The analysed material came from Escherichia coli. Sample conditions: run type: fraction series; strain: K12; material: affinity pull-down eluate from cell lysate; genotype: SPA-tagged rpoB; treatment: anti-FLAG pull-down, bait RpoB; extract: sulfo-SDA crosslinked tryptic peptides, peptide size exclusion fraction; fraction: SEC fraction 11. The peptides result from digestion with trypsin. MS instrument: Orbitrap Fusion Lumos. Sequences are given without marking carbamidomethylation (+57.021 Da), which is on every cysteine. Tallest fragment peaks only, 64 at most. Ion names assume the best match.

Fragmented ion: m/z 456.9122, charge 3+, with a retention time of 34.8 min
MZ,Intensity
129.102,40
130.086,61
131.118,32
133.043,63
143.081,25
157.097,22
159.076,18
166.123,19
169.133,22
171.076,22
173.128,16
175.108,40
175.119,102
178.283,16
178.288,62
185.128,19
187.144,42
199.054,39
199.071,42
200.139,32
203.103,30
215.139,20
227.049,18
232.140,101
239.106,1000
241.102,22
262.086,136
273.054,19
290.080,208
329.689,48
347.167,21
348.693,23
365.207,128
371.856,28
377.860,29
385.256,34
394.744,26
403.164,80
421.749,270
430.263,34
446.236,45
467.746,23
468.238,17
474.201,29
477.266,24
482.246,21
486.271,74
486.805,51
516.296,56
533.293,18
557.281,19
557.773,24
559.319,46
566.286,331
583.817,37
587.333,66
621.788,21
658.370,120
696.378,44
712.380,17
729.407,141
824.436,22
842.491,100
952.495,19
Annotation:
a2: 129.102
b2: 157.097
y1: 175.119
y5 2+: 329.689
y6 2+: 365.207
b11 2+: 533.293
y5: 658.370
y6-NH3: 712.380
y6: 729.407
Sequences that fit:
1) GVSVEAPARTPER [85%]
Elemental formula: C57H97N19O20
Explained intensity: 14%
Bond coverage: 5 of 12
Observed mass: 1367.715 Da
Residues the ladder does not order: G1-V2, S3-P7, R9-P11